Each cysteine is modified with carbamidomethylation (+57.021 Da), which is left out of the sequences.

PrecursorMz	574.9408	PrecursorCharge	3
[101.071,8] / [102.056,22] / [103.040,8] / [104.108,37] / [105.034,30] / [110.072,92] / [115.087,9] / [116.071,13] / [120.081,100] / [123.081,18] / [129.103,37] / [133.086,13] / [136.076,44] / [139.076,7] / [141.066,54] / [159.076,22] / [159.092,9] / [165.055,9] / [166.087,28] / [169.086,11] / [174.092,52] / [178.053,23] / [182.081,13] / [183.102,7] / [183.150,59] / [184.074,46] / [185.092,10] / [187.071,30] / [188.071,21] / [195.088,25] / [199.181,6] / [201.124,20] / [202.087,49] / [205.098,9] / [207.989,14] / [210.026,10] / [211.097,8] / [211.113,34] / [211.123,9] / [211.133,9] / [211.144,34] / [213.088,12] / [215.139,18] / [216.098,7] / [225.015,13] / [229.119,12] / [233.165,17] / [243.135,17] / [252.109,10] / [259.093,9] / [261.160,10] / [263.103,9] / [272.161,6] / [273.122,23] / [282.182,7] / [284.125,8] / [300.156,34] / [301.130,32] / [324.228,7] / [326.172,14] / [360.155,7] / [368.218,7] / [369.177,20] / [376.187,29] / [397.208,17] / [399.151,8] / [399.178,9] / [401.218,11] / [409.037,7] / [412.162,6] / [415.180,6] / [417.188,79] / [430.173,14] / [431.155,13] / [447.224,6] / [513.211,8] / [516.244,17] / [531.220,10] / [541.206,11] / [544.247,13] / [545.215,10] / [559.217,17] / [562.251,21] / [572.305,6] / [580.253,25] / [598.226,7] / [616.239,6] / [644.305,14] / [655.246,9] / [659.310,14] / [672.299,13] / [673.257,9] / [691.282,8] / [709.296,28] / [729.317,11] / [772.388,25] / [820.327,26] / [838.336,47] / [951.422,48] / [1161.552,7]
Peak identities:
* 102.056 = Imm-E
* 110.072 = Imm-H
* 120.081 = Imm-F
* 136.076 = Imm-Y
* 159.076 = a2
* 166.087 = y1
* 187.071 = b2
* 205.098 = y2-H2O
* 252.109 = internal HGG
* 272.161 = a3
* 300.156 = b3
* 324.228 = internal PII
* 326.172 = internal DPI
* 360.155 = internal FDP
* 376.187 = internal DLF
* 399.178 = y4-H2O
* 412.162 = internal EYH-H2O
* 417.188 = y4
* 430.173 = internal EYH
* 447.224 = b4
* 559.217 = internal EEYH
* 562.251 = b5
* 580.253 = y5
* 659.310 = b6
* 691.282 = y6-H2O
* 709.296 = y6
* 772.388 = b7
* 820.327 = y7-H2O
* 838.336 = y7
* 951.422 = y8
* 1161.552 = y10
Suggested sequence: ADLFDPIIEEYHGGF (0.99)
Molecular formula: C81H111N17O25; Precursor error: +4.0 ppm; Measured neutral mass: 1721.801 Da; Cleavage: one end was not made by the enzyme; Order not fixed by the main ion series: A1-D2, H12-G14

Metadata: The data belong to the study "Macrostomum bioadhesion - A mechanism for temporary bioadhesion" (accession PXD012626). Taxon: Macrostomum lignano. Sample conditions: strain: DV1; material: tail tissue; extract: deglycosylated. Protein digestion was performed with Lys-N. Instrument: Q Exactive; fragmentation: HCD.